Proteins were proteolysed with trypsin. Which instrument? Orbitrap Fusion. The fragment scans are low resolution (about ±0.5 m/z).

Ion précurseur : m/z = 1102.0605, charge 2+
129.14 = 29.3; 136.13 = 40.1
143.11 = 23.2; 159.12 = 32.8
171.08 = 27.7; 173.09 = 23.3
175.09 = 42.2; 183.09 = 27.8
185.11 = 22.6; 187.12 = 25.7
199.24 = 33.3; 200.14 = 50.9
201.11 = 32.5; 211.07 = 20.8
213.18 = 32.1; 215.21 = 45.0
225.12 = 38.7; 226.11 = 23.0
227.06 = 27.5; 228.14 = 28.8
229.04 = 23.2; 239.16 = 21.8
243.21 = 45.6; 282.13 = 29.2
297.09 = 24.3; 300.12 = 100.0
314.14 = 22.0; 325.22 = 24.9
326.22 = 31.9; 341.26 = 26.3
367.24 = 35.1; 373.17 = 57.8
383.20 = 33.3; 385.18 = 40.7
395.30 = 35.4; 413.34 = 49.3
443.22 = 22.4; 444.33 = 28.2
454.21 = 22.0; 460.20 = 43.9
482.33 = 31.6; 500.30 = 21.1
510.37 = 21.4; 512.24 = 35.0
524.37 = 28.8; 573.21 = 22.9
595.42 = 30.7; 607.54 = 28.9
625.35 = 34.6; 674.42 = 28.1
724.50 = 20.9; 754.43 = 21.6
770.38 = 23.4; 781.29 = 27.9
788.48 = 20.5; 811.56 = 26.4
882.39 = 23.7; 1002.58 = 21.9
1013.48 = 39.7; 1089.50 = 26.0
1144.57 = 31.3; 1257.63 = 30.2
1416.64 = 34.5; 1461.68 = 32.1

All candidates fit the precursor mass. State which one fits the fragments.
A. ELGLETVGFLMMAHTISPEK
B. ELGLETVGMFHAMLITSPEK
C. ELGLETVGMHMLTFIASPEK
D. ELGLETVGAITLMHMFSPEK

ELGLETVGFLMMAHTISPEK, labeled A.

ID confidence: 0.99
Peak labels:
  129.14 y1-H2O
  215.21 a2
  225.12 b2-H2O
  243.21 b2
  282.13 b3-H2O
  300.12 b3
  373.17 y3
  385.18 a4
  395.30 b4-H2O
  413.34 b4
  443.22 y4-NH3
  460.20 y4
  524.37 b5-H2O
  573.21 y5
  625.35 b6-H2O
  674.42 y6
  724.50 b7-H2O
  781.29 b8-H2O
  811.56 y7
  882.39 y8
  1013.48 y9
  1144.57 y10
  1257.63 y11
  1461.68 y13